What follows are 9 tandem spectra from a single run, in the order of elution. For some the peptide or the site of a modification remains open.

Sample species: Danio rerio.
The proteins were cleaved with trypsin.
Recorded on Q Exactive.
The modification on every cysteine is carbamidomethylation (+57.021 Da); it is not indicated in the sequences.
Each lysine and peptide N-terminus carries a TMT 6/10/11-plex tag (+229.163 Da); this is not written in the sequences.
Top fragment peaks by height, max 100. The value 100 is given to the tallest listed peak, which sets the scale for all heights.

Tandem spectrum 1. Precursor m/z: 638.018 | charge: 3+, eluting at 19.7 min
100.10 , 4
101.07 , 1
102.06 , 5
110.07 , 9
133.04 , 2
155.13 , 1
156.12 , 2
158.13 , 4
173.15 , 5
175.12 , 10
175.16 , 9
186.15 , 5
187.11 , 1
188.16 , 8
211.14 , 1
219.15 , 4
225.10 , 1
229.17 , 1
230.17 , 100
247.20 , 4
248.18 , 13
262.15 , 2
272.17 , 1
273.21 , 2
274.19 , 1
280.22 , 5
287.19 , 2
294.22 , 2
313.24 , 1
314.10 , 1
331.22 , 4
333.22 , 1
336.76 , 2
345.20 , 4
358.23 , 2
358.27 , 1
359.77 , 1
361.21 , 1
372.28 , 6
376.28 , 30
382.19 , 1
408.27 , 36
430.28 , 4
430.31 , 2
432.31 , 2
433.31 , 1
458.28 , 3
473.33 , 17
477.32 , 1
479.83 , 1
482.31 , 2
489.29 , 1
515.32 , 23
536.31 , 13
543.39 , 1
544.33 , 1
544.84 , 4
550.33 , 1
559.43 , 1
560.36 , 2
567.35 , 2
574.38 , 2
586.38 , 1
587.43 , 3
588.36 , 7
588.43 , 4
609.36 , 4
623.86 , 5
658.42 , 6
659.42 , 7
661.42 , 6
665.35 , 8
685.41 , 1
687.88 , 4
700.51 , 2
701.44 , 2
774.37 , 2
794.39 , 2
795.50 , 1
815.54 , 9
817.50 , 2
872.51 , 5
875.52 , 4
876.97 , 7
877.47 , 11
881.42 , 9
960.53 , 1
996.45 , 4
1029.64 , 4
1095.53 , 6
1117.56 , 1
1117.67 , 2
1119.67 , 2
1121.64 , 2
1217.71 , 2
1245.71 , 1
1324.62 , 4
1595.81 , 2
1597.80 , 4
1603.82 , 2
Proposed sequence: no reliable match

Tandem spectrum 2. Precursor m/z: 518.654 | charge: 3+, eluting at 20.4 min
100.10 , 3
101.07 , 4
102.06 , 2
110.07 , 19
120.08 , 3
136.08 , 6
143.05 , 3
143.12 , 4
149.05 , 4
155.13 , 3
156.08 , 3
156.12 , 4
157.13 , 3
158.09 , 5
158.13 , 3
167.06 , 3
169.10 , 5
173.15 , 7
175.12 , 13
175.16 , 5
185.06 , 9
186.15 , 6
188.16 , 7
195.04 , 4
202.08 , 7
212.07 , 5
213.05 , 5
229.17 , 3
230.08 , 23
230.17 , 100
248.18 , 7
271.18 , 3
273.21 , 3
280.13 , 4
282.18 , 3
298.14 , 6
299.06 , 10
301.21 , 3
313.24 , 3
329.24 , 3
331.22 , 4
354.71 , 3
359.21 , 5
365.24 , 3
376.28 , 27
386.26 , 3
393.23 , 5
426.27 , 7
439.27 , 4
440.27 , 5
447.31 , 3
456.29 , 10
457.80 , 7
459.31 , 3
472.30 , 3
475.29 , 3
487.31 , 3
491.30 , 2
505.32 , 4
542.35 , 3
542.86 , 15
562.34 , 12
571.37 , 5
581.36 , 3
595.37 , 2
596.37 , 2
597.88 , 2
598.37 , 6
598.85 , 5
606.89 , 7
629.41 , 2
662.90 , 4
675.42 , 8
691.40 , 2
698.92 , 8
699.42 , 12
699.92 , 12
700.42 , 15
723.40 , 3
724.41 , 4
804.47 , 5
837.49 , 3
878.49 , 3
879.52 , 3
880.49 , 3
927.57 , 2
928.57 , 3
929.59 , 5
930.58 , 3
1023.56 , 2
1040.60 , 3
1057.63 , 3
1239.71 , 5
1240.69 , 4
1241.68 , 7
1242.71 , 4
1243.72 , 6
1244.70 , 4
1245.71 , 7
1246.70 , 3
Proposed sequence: YKELGEK [very likely, 90%]
Share of listed intensity explained: 29%; Bond coverage: 6 of 6; Stretches of unproven order: none
Fragment annotation: {"230.17": "whole tag", "376.28": "y1", "562.34": "y3", "675.42": "y4", "136.08": "imm(Y)", "440.27": "b3(2+)", "804.47": "y5", "393.23": "b1", "505.32": "y2", "365.24": "a1", "487.31": "y2-H2O", "581.36": "y6(2+)", "102.06": "imm(E)"}

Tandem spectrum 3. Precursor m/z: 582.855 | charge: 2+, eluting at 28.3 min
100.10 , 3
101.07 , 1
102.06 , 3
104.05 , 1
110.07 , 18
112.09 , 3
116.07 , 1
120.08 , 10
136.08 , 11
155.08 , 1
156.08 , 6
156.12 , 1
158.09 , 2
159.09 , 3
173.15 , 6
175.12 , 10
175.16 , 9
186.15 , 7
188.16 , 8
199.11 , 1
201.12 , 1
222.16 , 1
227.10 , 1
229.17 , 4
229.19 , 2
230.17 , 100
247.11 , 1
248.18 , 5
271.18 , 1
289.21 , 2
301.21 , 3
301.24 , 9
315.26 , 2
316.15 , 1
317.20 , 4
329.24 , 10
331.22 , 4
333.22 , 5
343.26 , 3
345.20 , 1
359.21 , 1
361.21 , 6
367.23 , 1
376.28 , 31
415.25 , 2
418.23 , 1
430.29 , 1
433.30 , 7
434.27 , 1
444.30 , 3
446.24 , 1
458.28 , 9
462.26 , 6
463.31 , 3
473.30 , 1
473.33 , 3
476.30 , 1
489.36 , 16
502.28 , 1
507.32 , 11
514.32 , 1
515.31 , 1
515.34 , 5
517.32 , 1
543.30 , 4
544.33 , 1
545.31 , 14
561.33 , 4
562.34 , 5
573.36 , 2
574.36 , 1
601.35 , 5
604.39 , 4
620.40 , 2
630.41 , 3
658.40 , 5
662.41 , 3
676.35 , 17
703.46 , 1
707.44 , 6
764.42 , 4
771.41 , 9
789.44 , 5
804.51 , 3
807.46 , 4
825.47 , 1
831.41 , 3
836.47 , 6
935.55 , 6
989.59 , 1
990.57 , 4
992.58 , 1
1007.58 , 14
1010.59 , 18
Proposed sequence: unknown

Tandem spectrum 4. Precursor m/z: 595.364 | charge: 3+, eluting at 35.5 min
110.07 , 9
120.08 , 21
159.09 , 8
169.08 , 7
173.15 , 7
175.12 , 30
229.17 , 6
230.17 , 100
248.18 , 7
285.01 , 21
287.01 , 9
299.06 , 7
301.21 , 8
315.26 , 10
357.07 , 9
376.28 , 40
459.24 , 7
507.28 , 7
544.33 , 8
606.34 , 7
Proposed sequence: no peptide assigned

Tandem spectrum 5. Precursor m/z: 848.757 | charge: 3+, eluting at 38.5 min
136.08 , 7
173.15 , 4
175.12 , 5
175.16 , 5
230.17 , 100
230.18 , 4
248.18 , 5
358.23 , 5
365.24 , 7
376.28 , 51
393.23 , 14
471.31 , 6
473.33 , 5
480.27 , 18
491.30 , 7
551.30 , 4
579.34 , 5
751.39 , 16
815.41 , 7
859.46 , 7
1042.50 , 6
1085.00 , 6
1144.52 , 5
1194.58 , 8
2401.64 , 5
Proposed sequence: unknown

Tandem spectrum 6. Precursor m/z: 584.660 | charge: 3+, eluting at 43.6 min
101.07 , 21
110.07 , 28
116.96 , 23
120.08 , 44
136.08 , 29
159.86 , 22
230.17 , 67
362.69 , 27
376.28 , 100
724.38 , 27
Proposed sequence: LHEDFLQTYK [toss-up, 60%]; something unlisted [toss-up, 40%]
Fragment annotation: {"376.28": "y1", "230.17": "whole tag", "120.08": "imm(F)", "136.08": "imm(Y)", "110.07": "imm(H)", "724.38": "b4", "362.69": "b4(2+)", "101.07": "imm(Q)"}

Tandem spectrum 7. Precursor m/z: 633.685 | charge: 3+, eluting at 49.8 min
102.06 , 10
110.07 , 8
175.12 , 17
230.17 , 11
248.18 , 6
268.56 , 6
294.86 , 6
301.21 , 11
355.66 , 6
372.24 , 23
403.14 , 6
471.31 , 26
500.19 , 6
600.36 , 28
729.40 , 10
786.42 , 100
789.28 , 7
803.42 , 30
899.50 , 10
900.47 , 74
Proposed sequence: unidentified

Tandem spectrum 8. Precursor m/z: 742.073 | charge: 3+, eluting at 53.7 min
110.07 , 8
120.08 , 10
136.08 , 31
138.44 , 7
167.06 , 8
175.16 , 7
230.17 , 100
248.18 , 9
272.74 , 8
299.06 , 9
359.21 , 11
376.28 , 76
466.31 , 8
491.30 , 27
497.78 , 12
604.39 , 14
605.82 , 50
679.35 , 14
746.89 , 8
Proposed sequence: no peptide assigned

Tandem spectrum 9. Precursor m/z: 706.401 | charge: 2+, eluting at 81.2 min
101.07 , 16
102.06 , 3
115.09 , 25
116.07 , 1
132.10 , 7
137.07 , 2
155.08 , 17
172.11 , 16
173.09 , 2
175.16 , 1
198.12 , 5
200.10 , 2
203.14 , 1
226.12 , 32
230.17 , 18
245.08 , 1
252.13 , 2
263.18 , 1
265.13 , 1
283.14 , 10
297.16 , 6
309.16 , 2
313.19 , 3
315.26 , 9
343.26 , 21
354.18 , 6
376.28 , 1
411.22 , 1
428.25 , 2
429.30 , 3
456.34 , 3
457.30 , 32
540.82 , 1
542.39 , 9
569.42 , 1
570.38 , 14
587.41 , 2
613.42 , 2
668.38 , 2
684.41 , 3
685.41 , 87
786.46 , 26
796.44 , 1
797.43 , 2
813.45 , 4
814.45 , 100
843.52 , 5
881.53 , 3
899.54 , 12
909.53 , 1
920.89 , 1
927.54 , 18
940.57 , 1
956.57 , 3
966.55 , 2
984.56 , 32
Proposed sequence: LCIQYEK [likely, 75%]; something unlisted [long shot, 25%]
Fragment annotation: {"343.26": "b1", "230.17": "whole tag", "101.07": "imm(Q)", "315.26": "a1", "102.06": "imm(E)", "668.38": "y3", "909.53": "y5", "376.28": "y1", "796.44": "y4"}